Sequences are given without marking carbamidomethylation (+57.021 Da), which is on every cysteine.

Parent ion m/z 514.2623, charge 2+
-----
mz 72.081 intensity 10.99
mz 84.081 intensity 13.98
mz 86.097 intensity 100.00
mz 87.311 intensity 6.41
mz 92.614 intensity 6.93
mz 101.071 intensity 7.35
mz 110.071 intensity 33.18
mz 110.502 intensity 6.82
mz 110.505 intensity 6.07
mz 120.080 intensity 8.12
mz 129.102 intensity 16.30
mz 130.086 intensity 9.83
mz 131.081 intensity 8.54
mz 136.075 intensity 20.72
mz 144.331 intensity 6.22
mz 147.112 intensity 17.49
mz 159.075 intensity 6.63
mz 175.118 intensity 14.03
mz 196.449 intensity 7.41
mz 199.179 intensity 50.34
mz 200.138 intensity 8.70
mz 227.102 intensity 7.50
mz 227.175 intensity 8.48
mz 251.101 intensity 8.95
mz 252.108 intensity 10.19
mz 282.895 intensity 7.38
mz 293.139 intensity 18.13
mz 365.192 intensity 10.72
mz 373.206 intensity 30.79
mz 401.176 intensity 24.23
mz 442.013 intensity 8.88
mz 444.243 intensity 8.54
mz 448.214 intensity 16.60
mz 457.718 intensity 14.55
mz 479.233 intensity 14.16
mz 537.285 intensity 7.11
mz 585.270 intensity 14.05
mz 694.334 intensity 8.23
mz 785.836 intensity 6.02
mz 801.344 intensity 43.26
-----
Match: IISEHGTDR
Probability: 99%
Lower-ranked matches: none close
Chemical formula: C42H70N14O16 | Monoisotopic mass: 1026.5094 Da | Mass error: +0.6 ppm | Intensity explained: 56% | Bonds covered: 5 of 8 | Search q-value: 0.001 | Organism: Sparus aurata | Residues whose order the peaks leave open: S3-E4, G6-D8
Peak assignments: 86.097 = imm. L/I, 199.179 = a_2, 801.344 = y_7, 110.071 = imm. H, 401.176 = y_7^2, 293.139 = y_5^2, 448.214 = y_4, 457.718 = y_8^2, 585.270 = y_5, 175.118 = y_1, 131.081 = internal GT-CO, 227.175 = b_2, 159.075 = internal GT

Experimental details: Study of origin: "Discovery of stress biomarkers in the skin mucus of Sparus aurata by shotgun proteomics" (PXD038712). Organism of origin: Sparus aurata. Digestion was done with trypsin. Instrument | Q Exactive.